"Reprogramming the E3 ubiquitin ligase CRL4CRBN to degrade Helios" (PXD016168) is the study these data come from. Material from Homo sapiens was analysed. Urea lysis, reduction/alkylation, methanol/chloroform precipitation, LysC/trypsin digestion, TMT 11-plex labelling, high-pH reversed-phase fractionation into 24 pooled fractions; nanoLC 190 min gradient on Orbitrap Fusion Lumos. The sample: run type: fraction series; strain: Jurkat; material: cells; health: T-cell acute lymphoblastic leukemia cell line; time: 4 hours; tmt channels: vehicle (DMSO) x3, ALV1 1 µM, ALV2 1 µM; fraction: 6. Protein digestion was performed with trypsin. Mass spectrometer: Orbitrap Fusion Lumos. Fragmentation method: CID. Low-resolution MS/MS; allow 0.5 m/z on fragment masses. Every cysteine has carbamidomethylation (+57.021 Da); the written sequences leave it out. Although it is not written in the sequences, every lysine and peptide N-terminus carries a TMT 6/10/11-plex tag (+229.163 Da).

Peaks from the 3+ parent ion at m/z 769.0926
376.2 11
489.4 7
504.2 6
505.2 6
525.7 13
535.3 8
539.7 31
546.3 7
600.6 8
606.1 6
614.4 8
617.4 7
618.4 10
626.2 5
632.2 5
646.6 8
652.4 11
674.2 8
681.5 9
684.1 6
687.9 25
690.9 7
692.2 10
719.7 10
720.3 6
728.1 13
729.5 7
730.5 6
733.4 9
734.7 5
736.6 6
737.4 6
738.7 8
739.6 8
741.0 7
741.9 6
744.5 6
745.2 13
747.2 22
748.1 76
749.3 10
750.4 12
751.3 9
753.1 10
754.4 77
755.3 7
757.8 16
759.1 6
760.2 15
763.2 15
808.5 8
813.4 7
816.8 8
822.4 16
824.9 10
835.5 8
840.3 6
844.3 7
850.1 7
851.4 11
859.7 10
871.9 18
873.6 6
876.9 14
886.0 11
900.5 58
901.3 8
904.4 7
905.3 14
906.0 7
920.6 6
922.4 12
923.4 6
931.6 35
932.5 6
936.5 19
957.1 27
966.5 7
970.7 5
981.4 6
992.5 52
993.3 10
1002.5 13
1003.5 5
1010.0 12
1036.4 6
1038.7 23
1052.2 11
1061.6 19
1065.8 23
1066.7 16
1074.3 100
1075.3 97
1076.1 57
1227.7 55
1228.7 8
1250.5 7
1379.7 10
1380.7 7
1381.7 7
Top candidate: GFTSQTARPQAPATVGLAFR (0.99)
PTMs: only the fixed ones; Elemental formula: C100[13C]4H166N29[15N]O29; Precursor error: +0.8 ppm; From protein: Elongin-B (ELOB, Q15370); Residues: 61-80; Organism: Homo sapiens; Observed mass: 2304.256 Da; Peptide ends: one end was not made by the enzyme; Order not fixed by the main ion series: S4-Q5, P9-Q10, P12-T14, F19-R20
Peak identities: b16++ 900.5, y12+ 1227.7, b18++ 992.5, y9+ 931.6, b8++ 539.7, b17++ 957.1, b11++ 687.9, b8-NH3+ 1061.6, y18++ 936.5, b15++ 871.9, b14++ 822.4, y14++ 728.1, y10+ 1002.5, y19++ 1010.0, b5+ 750.4, b7+ 922.4, b6+ 851.4, b10++ 652.4, y17++ 886.0, y13++ 692.2, b5-NH3+ 733.4, y12++ 614.4, y12+ isotope 1228.7, b3+ 535.3, b7-H2O+ 904.4, b7+ isotope 923.4, y9+ isotope 932.5, y10+ isotope 1003.5